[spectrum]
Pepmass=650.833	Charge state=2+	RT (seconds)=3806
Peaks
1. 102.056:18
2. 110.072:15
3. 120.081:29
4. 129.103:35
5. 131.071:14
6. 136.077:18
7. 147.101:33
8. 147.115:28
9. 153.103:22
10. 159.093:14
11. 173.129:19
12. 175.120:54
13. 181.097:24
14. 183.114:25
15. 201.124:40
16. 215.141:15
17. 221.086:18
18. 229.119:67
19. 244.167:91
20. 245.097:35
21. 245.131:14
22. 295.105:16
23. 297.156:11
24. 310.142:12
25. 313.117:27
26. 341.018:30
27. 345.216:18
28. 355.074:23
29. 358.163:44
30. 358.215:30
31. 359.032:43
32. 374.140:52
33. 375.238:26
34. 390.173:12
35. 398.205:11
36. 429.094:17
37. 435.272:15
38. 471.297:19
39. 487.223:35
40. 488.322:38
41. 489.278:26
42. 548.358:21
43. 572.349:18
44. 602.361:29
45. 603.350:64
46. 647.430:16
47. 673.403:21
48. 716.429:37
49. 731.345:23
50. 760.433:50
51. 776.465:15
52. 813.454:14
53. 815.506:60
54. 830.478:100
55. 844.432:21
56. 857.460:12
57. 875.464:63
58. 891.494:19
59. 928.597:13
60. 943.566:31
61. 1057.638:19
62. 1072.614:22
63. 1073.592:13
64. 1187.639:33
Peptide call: (-17.03)-QNSLDSALNSIR
Est. probability: 99%
Modified residues: cyclisation to pyroglutamate on the N-terminus
Theoretical neutral mass: 1299.6419 Da
Intensity explained: 19%
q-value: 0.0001
Protein: Sigma-like sequence protein 1, mitochondrial (SLS1, P42900)
Residues: 85-96
Taxon: Saccharomyces cerevisiae
Precursor neutral mass: 1299.651 Da
Marked peaks:
| m/z | ion |
|---|---|
| 175.120 | y1 |
| 375.238 | y3 |
| 489.278 | y4 |
| 602.361 | y5 |
| 673.403 | y6 |
| 760.433 | y7 |
| 875.464 | y8 |
| 313.117 | b3 |
| 358.215 | y3-NH3 |
| 857.460 | y8-H2O |
| 295.105 | b3-H2O |
Further peaks fit a co-eluting peptide: LDELNIDLSLR, 2+, precursor 650.86. Ions: b2 229.119, b3 358.163, y4 488.322, y5 603.350, y6 716.429, y7 830.478, y8 943.566, y10 1187.639

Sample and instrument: Species of origin: Saccharomyces cerevisiae. Recorded for this sample: material: mitochondria; genotype: fmp40 deletion; method: Orbitrap Exploris 480, DDA positive mode. Proteins were digested with trypsin. Ion dissociation was performed by HCD.